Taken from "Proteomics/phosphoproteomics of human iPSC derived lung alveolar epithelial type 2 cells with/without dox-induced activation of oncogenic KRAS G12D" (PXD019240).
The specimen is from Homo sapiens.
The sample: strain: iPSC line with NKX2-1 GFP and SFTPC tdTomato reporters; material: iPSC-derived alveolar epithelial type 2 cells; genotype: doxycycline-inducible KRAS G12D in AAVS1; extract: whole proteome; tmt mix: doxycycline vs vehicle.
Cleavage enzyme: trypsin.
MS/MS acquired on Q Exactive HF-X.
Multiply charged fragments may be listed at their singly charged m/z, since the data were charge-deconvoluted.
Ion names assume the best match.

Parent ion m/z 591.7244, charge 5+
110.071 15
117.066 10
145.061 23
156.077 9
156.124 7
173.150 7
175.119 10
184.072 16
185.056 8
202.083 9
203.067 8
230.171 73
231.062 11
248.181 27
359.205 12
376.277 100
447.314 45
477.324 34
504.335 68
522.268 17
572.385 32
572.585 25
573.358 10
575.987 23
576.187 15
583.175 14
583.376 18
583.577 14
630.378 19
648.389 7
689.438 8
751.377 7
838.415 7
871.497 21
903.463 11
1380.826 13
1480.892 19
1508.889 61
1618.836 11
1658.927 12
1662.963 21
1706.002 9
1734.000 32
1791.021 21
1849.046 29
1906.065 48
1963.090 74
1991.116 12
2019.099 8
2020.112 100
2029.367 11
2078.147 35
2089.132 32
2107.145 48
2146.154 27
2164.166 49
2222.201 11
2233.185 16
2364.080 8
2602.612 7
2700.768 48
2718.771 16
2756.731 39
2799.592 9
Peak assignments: y1 +K[TMT6plex] = 376.28 | y2 +A = 447.31 | y3 +G = 504.34 | y5 +GS = 648.39 | b5 = 1380.83 | b6 +Q = 1508.89 | b8 +PG = 1662.96 | b9 +A = 1734.00 | b10 +G = 1791.02 | b14 = 2019.10 | y4-H2O = 573.36 | y5-H2O = 630.38 | b17-NH3 = 2233.19 | a6 = 1480.89 | a9 = 1706.00 | a14 = 1991.12 | int(GGS-H2O) = 184.07 | int(GGS) = 202.08 | int(K[TMT6plex]QP) = 583.38 | cleaved tag = 230.17
Ranked matches: {"[TMT6plex]-FK[TMT6plex]C[Carbamidomethyl]EK[TMT6plex]QPGAGGGGGSGSGGSGAK[TMT6plex]": 0.90}
Mods: a TMT 6/10/11-plex tag on the N-terminus, a TMT 6/10/11-plex tag on K2, carbamidomethylation on C3, a TMT 6/10/11-plex tag on K5 and a TMT 6/10/11-plex tag on K23; Formula: C114[13C]16H212N32[15N]4O39S; Precursor error: +0.2 ppm; Bonds covered: 10 of 22; Taxon: Homo sapiens; Measured neutral mass: 2953.586 Da